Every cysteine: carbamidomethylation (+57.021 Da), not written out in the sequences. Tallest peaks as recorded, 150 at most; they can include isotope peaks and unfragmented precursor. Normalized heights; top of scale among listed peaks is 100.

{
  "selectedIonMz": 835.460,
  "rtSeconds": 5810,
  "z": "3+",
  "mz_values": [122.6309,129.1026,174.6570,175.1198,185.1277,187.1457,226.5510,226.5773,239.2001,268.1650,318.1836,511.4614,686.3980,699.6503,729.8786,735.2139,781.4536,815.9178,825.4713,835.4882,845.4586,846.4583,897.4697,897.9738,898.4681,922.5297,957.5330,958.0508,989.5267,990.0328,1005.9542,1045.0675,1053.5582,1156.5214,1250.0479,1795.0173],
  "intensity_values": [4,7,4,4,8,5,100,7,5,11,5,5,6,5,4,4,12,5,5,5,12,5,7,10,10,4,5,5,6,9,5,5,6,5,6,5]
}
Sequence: IATLQAIGFICETIKPEILAM[Oxidation]R
Assignment confidence: strong
Molecular formula: C112H190N28O32S2
Matched intensity: 34%
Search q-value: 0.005
Observed mass: 2503.358 Da
Order not shown by the fragments: I1-A2, T3-L4, A6-I7, G8-K15, P16-M21
Marked peaks: 845.4586 (y_7), 781.4536 (y_7-CH4SO), 268.1650 (b_3-H2O), 898.4681 (y_15++ M+2), 897.9738 (y_15++ M+1), 990.0328 (y_17++ M+1), 185.1277 (b_2), 897.4697 (y_15++), 989.5267 (y_17++), 1053.5582 (y_18++), 957.5330 (y_17-CH4SO++), 846.4583 (y_7 M+1), 175.1198 (y_1), 729.8786 (y_12-H2O++)

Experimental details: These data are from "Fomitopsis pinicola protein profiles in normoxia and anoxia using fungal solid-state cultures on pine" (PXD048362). The sample was taken from Fomitopsis pinicola. The proteins had been digested by trypsin. Mass spectrometer: Orbitrap Exploris 480.